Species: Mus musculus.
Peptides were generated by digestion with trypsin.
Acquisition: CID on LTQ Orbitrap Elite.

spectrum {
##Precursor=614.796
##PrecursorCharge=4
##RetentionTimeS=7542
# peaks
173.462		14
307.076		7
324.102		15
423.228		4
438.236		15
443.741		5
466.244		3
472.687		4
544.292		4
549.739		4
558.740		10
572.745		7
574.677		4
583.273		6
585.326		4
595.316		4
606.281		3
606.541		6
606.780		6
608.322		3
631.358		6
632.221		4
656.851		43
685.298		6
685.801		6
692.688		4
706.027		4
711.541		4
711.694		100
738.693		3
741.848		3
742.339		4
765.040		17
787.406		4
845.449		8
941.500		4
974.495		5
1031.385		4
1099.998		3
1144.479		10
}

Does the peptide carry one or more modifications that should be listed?
Yes. To report: carbamidomethylation on C2.

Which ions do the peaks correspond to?
y5 (631.358) | y7 +DV (845.449) | y7^2 (423.228) | y8 +E (974.495) | y9^2 +L (544.292) | y10^2 +Q (608.322) | y11^2 +P (656.851) | y11^3 (438.236) | y17^3 (692.688) | y18^3 +G (711.694) | y19^3 +C[Carbamidomethyl] (765.040) | b2 +YC[Carbamidomethyl] (324.102) | b7^2 (472.687) | b8 +S (1031.385) | b9 +I (1144.479) | b9^2 (572.745) | b11^2 +PQ (685.298) | b12^2 +L (741.848) | internal-PQLED (583.273) | b11^2 13C (685.801)

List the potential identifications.
YC[Carbamidomethyl]GYREDSIPQLEDVSHFLK 99%

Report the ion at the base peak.
m/z 711.694 is y18^3: the last 18 residues (GYREDSIPQLEDVSHFLK), charge 3+.

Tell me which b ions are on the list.
b2, b7, b8, b9, b11 and b12.